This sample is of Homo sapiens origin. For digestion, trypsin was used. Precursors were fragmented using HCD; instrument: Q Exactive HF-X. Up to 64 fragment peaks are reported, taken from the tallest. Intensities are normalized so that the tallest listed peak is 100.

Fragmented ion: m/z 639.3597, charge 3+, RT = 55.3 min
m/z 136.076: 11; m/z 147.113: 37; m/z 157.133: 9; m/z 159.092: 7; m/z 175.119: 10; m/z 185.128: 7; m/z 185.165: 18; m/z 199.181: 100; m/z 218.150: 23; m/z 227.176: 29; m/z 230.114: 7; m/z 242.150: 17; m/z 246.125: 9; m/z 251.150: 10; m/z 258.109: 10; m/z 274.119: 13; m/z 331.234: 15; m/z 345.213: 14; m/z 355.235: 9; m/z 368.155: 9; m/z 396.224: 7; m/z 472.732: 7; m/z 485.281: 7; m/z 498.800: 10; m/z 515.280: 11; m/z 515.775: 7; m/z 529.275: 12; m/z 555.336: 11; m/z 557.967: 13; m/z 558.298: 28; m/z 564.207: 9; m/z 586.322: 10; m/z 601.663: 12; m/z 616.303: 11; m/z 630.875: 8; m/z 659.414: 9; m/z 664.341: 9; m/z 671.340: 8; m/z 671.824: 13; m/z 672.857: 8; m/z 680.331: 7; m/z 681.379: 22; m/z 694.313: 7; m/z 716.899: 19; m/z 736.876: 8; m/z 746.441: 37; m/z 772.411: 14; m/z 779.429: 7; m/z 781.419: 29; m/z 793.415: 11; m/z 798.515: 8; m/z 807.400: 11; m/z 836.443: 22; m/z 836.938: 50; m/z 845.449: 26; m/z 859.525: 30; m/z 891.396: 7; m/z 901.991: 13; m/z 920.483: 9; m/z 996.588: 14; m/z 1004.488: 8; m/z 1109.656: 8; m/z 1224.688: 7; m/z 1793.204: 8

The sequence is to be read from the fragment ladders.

With m/z 639.3597 and charge 3+, the precursor has a neutral mass of 1915.057 Da.

y ladder (C-terminus first), start = water + proton (19.018):
y1 147.113: +128.095 = K
y2 218.150: +71.037 = A
y3 331.234: +113.084 = L/I
y? 659.414: +328.180 = a gap, left open
y? 746.441: +87.027 = S
y? 859.525: +113.084 = L/I
y? 996.588: +137.063 = H
y? 1224.688: +228.100 = a gap that could be D + L/I, or E + V, or M + P, or N + N
How far from the last y ion to MH+? 691.38 = a gap, left open

For the b series, read from the N-terminus and start from a proton (1.007):
b2 227.176: +226.169 = a mass that would fit L/I + L/I
b3 355.235: +128.059 = Q
b? 807.400: +452.165 = a gap, left open
b? 920.483: +113.083 = L/I

Joining the ladders at b 355.235 and y 1224.688: 337.15 = a gap, left open
Joining the ladders at b 807.400 and y 1224.688: 115.02 = D

What the steps support is <226.169>Q<337.15>DLHLS<328.180>LAK; they leave the rest open. Each L may be isoleucine.

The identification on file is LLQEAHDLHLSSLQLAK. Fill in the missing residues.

The gap of 226.169 is LL, calculated 226.168.
The gap of 337.15 is EAH, calculated 337.139.
The gap of 328.180 is SLQ, calculated 328.175.
Peptide mass: 1915.053 Da (calculated).

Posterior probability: 0.99
Interpreted peaks:
ion	m/z
y1 +K	147.113
y2 +A	218.150
y3 +L	331.234
y6 +SLQ	659.414
y7 +S	746.441
y8 +L	859.525
y9 +H	996.588
y9(2+)	498.800
y10(2+) +L	555.336
y11 +D	1224.688
y12(2+) +H	681.379
y13(2+) +A	716.899
y14(2+) +E	781.419
y15(2+) +Q	845.449
y16(2+) +L	901.991
y16(3+)	601.663
b2 +LL	227.176
b3 +Q	355.235
b7	807.400
b8 +L	920.483
b9(2+) +H	529.275
b14(2+)	793.415
y14-H2O(2+)	772.411
y15-H2O(2+)	836.443
y15-NH3(2+)	836.938
b12-NH3(2+)	664.341
a2	199.181
internal LA-CO	157.133
internal LA	185.128
internal QE-CO	230.114
internal LQ	242.150
internal LH	251.150
internal QE	258.109